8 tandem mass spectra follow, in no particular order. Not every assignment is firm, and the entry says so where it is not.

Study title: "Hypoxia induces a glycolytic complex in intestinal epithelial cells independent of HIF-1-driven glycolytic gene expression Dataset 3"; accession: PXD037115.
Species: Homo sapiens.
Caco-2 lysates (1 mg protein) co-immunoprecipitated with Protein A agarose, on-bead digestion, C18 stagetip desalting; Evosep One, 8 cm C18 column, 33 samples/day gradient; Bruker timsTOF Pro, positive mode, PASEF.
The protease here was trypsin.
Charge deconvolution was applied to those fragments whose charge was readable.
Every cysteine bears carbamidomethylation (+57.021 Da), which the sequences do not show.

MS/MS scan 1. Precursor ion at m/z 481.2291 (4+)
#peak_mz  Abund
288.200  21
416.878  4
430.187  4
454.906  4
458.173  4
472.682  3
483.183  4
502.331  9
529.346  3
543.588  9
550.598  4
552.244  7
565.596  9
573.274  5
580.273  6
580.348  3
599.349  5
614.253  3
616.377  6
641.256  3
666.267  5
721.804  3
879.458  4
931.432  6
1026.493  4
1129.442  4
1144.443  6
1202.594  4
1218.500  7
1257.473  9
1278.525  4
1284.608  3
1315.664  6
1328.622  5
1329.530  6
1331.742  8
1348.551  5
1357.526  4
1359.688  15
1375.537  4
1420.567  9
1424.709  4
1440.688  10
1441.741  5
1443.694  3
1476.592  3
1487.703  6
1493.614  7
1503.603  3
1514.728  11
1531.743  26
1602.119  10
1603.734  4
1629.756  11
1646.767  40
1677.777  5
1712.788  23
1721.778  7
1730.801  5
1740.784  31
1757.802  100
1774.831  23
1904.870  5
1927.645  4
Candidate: unknown

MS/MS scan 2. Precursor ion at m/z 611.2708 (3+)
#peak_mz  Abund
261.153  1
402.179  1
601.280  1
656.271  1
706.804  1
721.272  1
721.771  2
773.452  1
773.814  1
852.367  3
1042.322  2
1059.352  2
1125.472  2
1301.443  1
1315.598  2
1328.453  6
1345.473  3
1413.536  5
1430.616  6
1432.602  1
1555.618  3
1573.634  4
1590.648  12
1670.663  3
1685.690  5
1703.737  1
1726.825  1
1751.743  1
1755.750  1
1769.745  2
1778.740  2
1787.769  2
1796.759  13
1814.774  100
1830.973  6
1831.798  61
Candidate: QLCDNAGFDATNILNK with a calcium ion in place of two protons (+37.947 Da) (unlocalised)
Est. probability: 90%
Protein match: T-complex protein 1 subunit eta (CCT7, Q99832) | Position in protein: 448-463 | Protein's organism: Homo sapiens
Explained peaks: 261.15 is y2 | 773.45 is y7 | 601.28 is y11++ | 1315.60 is y12 | 1430.62 is y13 | 1590.65 is y14 | 1703.74 is y15 | 852.37 is y15++ | 402.18 is b3 | 1059.35 is b9 | 1345.47 is b12 | 1685.69 is b15 | 706.80 is y13-H2O++ | 1573.63 is y14-NH3 | 1042.32 is b9-NH3 | 1328.45 is b12-NH3 | 1831.80 is parent

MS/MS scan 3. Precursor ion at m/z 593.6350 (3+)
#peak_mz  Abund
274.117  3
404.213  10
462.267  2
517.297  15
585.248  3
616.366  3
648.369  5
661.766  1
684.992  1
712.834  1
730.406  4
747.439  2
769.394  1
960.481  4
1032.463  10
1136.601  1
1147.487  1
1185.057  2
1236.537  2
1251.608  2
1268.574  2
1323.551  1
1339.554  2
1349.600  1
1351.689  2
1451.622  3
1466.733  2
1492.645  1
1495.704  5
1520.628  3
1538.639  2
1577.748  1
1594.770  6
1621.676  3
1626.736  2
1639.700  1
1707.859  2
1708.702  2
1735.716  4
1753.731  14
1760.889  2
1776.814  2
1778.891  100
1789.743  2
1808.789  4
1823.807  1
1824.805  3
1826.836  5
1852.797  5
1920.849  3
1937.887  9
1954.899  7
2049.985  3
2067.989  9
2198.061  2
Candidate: AIVAIENPADVSVISSR and a calcium ion in place of two protons (+37.947 Da), position not fixed by the fragments
Est. probability: 40%
Explained peaks: 462.27 is y4 | 648.37 is y6 | 747.44 is y7 | 712.83 is y13++ | 1495.70 is y14 | 1594.77 is y15 | 1707.86 is y16 | 1032.46 is b10 | 730.41 is y7-NH3 | 1577.75 is y15-NH3 | 1778.89 is parent

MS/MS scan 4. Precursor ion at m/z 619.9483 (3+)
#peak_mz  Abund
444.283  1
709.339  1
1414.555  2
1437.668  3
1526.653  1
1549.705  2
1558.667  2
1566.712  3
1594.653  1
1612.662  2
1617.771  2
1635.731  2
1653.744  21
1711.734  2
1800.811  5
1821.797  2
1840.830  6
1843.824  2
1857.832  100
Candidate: GFSEGLWEIENNPTVK with a calcium ion in place of two protons (+37.947 Da); the site is not settled
Est. probability: 40%
Explained peaks: 444.28 is y4 | 1437.67 is y12 | 1566.71 is y13 | 1653.74 is y14 | 1800.81 is y15 | 1414.56 is b12 | 1612.66 is b14 | 1711.73 is b15 | 1635.73 is y14-H2O | 1594.65 is b14-H2O | 1857.83 is parent

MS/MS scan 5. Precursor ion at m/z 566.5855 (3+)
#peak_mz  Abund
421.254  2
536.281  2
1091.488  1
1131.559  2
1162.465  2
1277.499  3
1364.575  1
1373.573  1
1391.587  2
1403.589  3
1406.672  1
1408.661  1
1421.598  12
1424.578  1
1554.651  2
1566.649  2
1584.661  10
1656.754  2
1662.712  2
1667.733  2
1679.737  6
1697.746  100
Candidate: LYGPSSVSFADDFVR plus a calcium ion in place of two protons (+37.947 Da), site not determined
Est. probability: 40%
Explained peaks: 421.25 is y3 | 536.28 is y4 | 1364.58 is y12 | 1421.60 is y13 | 1584.66 is y14 | 1162.47 is b11 | 1277.50 is b12 | 1403.59 is y13-H2O | 1566.65 is y14-H2O | 1697.75 is parent

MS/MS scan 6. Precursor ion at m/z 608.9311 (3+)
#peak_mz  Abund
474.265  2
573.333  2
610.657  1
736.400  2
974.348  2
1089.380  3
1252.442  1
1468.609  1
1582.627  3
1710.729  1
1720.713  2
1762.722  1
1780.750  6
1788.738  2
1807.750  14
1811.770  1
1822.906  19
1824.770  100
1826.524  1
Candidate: NKDQGTYEDYVEGLR + a potassium ion in place of a proton (+37.956 Da) (site open)
Est. probability: 40%
Explained peaks: 474.27 is y4 | 573.33 is y5 | 736.40 is y6 | 1582.63 is y13 | 1710.73 is y14 | 1089.38 is b9 | 1252.44 is b10 | 1824.77 is parent

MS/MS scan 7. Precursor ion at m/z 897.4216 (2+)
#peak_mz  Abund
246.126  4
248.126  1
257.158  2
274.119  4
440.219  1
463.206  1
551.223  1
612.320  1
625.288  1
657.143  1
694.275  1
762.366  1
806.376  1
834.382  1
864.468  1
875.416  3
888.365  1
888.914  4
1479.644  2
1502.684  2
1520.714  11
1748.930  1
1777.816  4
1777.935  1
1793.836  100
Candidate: no confident match

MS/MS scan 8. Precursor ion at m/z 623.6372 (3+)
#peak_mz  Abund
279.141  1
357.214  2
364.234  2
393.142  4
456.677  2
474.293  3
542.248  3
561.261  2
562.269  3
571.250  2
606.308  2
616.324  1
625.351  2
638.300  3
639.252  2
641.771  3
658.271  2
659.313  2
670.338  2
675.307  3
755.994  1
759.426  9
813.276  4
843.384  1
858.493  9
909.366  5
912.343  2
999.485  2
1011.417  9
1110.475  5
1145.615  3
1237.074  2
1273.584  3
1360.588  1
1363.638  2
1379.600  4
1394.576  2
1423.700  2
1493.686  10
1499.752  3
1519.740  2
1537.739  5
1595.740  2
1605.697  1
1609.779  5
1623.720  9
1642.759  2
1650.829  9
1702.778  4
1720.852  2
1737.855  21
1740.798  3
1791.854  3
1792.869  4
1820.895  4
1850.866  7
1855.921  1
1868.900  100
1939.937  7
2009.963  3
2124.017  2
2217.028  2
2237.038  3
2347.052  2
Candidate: MSINAEEVVVGDLVEVK plus a calcium ion in place of two protons (+37.947 Da), site not determined
Est. probability: 90%
Protein match: Sodium/potassium-transporting ATPase subunit alpha-1 (ATP1A1, P05023) | Position in protein: 178-194 | Protein's organism: Homo sapiens
Explained peaks: 474.29 is y4 | 759.43 is y7 | 858.49 is y8 | 1423.70 is y13 | 1537.74 is y14 | 1650.83 is y15 | 1737.86 is y16 | 813.28 is b7 | 912.34 is b8 | 1011.42 is b9 | 1110.48 is b10 | 1623.72 is b15 | 357.21 is y3-H2O | 1519.74 is y14-H2O | 1720.85 is y16-NH3 | 1605.70 is b15-H2O | 1595.74 is a15 | 1868.90 is parent